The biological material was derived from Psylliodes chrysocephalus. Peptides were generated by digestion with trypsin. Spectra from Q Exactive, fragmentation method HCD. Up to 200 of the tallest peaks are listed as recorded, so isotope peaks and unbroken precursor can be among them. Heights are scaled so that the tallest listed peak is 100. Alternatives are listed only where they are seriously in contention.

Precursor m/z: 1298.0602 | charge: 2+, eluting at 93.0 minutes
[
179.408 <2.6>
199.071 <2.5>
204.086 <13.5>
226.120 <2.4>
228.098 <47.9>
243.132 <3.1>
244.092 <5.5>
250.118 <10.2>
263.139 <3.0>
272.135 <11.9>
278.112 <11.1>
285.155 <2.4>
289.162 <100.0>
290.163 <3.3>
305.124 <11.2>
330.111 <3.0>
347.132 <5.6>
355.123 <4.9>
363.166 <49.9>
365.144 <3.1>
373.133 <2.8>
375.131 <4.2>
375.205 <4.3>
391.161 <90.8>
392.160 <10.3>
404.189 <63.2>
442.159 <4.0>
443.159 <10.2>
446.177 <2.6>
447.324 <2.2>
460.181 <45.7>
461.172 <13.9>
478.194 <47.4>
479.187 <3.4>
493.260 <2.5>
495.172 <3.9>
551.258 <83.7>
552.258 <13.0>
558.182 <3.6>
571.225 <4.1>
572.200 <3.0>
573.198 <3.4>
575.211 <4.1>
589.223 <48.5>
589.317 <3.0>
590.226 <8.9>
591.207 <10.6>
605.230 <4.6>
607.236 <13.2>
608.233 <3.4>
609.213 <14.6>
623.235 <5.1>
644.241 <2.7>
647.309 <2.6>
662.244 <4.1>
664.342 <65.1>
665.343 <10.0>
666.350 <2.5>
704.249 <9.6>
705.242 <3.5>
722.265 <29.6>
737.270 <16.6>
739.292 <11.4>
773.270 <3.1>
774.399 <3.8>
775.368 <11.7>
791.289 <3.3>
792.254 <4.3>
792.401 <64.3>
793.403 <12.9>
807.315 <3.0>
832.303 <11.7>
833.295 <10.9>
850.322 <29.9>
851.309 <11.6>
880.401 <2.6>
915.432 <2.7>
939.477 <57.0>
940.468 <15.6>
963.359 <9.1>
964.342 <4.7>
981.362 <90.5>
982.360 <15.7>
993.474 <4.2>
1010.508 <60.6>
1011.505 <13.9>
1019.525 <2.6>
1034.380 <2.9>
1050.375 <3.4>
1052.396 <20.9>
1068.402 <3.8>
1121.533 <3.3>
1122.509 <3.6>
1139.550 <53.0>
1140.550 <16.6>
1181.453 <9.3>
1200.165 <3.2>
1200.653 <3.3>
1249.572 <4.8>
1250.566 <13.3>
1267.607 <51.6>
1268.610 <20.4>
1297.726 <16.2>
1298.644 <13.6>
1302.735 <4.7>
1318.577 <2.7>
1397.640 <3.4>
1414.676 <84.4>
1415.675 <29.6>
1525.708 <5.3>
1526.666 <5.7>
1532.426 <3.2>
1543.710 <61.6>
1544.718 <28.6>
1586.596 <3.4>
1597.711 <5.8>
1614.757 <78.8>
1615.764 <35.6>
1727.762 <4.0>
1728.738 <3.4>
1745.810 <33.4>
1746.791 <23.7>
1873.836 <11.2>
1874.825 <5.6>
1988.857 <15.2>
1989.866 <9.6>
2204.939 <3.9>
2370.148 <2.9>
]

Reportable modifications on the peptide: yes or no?
Yes. Modification list: acetylation on the N-terminus.

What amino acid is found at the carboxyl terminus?
The residue is arginine (R).

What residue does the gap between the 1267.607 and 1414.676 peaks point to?
The observed gap, 147.069, agrees with the residue mass of phenylalanine (F), 147.068.

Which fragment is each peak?
228.10 [b2], 244.09 [internal DQ], 250.12 [internal NY-CO], 272.14 [y2-NH3], 278.11 [internal NY], 289.16 [y2], 290.16 [y2 isotope], 347.13 [internal NYS-H2O], 355.12 [internal EDQ-H2O], 363.17 [a3], 365.14 [internal NYS], 373.13 [internal EDQ], 375.13 [internal DQM], 391.16 [b3], 404.19 [y3], 460.18 [b4-H2O], 461.17 [b4-NH3], 478.19 [b4], 495.17 [internal YSED], 551.26 [y4], 552.26 [y4 isotope], 589.22 [b5-H2O], 590.23 [b5-H2O isotope], 607.24 [b5], 647.31 [y5-NH3], 664.34 [y5], 665.34 [y5 isotope], 666.35 [y5 2nd isotope], 704.25 [b6-H2O], 705.24 [b6-NH3], 722.27 [b6], 775.37 [y6-NH3], 792.40 [y6], 793.40 [y6 isotope], 832.30 [b7-H2O], 833.30 [b7-NH3], 850.32 [b7], 939.48 [y7], 963.36 [b8-H2O], 964.34 [b8-NH3], 981.36 [b8], 982.36 [b8 isotope], 993.47 [y8-NH3], 1010.51 [y8], 1011.51 [y8 isotope], 1034.38 [b9-H2O], 1052.40 [b9], 1121.53 [y9-H2O], 1139.55 [y9], 1140.55 [y9 isotope], 1181.45 [b10], 1267.61 [y10], 1268.61 [y10 isotope], 1397.64 [y11-NH3], 1414.68 [y11], 1415.68 [y11 isotope], 1525.71 [y12-H2O], 1543.71 [y12], 1544.72 [y12 isotope], 1614.76 [y13], 1615.76 [y13 isotope], 1745.81 [y14], 2204.94 [y18]

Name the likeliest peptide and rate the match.
[Acetyl]-ANYSEDQMAEFQEAFQLFDNR
Probability correct: 99%